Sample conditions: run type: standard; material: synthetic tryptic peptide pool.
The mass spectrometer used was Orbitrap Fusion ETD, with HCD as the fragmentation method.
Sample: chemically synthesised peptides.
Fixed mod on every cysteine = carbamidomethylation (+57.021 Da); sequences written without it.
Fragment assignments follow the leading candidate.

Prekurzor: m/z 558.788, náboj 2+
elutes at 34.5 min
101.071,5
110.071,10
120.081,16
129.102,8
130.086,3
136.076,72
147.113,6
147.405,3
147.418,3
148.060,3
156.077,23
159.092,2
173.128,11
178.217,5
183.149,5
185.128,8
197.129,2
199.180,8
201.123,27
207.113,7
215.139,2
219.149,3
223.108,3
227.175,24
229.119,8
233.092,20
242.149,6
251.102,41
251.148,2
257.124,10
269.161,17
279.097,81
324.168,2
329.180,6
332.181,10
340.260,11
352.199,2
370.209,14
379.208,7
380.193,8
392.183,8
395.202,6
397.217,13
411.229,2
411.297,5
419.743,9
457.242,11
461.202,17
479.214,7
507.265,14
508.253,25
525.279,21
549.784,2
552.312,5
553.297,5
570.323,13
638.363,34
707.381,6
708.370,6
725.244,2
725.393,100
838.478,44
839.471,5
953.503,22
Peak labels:
- 101.071: Imm-Q
- 110.071: Imm-H
- 136.076: Imm-Y
- 156.077: y(1)
- 173.128: int. IS-CO
- 201.123: int. IS
- 229.119: int. DI
- 242.149: int. IQ
- 251.102: a(2)
- 251.148: y(2)-H2O
- 257.124: int. QQ
- 269.161: y(2)
- 279.097: b(2)
- 329.180: int. SIQ
- 370.209: int. IQQ
- 379.208: y(3)-H2O
- 380.193: y(3)-NH3
- 392.183: b(3)
- 397.217: y(3)
- 411.229: y(7)-NH3^2
- 419.743: y(7)^2
- 457.242: int. SIQQ
- 461.202: b(4)-H2O
- 479.214: b(4)
- 507.265: y(4)-H2O
- 508.253: y(4)-NH3
- 525.279: y(4)
- 549.784: parent-H2O^2
- 638.363: y(5)
- 707.381: y(6)-H2O
- 708.370: y(6)-NH3
- 725.393: y(6)
- 838.478: y(7)
- 839.471: y(7) iso1
- 953.503: y(8)
Matches:
1) YDISIQQLH (99%)
Chemical formula: C50H77N13O16; Theoretical neutral mass: 1115.5611 Da; Bond coverage: 8 of 8; Peptide ends: one end was not made by the enzyme